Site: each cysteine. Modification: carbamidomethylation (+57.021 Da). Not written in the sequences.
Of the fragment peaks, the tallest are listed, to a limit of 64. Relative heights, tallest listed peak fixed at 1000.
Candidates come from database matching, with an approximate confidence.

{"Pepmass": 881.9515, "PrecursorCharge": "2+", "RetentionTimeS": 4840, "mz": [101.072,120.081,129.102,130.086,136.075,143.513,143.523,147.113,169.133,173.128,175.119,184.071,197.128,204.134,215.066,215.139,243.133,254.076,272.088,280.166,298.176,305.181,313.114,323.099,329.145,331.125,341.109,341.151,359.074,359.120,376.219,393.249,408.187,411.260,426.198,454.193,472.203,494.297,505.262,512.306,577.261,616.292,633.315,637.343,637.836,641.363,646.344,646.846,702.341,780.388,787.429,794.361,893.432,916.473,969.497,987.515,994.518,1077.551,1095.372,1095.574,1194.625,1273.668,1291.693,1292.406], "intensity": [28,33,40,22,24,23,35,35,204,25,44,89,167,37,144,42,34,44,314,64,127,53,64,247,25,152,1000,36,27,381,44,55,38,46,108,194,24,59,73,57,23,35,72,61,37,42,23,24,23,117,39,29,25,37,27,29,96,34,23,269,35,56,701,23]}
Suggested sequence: [Formyl]-EGGSIPVTLTFQEATGK
How sure: 0.90
Theoretical neutral mass: 1761.8785 Da; Error: +5.6 ppm; Backbone bonds with an ion: 14 of 16; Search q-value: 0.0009; Protein's organism: Homo sapiens
Assignments: 101.07 Imm-Q | 120.08 Imm-F | 129.10 y1-H2O | 130.09 y1-NH3 | 147.11 y1 | 169.13 internal-PV-CO | 197.13 internal-PV | 204.13 y2 | 215.07 b2 | 215.14 internal-TL | 254.08 b3-H2O | 272.09 b3 | 280.17 internal-SIP-H2O | 298.18 internal-SIP | 305.18 y3 | 329.15 internal-QEA | 331.13 a4 | 341.11 b4-H2O | 359.12 b4 | 376.22 y4 | 411.26 internal-IPVT | 454.19 b5-H2O | 472.20 b5 | 505.26 y5 | 512.31 internal-PVTLT | 616.29 y6-NH3 | 633.32 y6 | 637.34 y12-H2O++ | 637.84 y12-NH3++ | 646.34 y12++ | 646.85 y12++ M+1 | 780.39 y7 | 994.52 y9 | 1077.55 y10-H2O | 1095.57 y10 | 1194.63 y11 | 1273.67 y12-H2O | 1291.69 y12

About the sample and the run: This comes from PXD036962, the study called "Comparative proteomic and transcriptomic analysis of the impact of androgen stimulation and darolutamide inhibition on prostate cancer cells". organism=Homo sapiens. Sample conditions: strain: VCaP; material: prostate cancer cell line. Cleaved with trypsin. MS2 spectra: HCD, acquired on Q Exactive Plus.